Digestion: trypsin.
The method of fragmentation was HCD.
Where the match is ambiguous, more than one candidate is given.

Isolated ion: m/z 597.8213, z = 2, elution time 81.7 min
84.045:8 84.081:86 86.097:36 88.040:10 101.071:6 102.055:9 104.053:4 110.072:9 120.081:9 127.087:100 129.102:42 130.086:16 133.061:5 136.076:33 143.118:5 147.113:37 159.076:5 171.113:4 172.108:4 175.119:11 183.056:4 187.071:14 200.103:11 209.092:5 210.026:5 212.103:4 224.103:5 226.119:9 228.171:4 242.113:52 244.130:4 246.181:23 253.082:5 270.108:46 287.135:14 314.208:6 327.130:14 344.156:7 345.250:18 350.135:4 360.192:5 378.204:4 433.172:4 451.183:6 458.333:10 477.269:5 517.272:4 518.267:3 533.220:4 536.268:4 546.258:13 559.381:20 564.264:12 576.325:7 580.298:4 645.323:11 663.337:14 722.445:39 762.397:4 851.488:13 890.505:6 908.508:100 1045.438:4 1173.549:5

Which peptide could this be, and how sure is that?
(+43.01)-DKGEYTLVVK (95%)

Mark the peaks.
84.045 (imm E-H2O), 84.081 (imm K-NH3), 86.097 (imm L/I), 88.040 (imm D), 102.055 (imm E), 129.102 (y1-H2O), 130.086 (y1-NH3), 136.076 (imm Y), 147.113 (y1), 159.076 (int. GE-CO), 187.071 (int. GE), 228.171 (y2-H2O), 246.181 (y2), 270.108 (b2-NH3), 287.135 (b2), 314.208 (int. TLV), 327.130 (b3-NH3), 344.156 (b3), 345.250 (y3), 350.135 (int. GEY), 360.192 (int. YTL-H2O), 378.204 (int. YTL), 451.183 (int. GEYT), 458.333 (y4), 477.269 (int. YTLV), 559.381 (y5), 722.445 (y6), 851.488 (y7), 890.505 (y8-H2O), 908.508 (y8)

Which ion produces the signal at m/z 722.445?
The peak at m/z 722.445 comes from y6, that is, the last 6 residues (YTLVVK), charge 1+.

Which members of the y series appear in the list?
y1, y2, y3, y4, y5, y6, y7 and y8.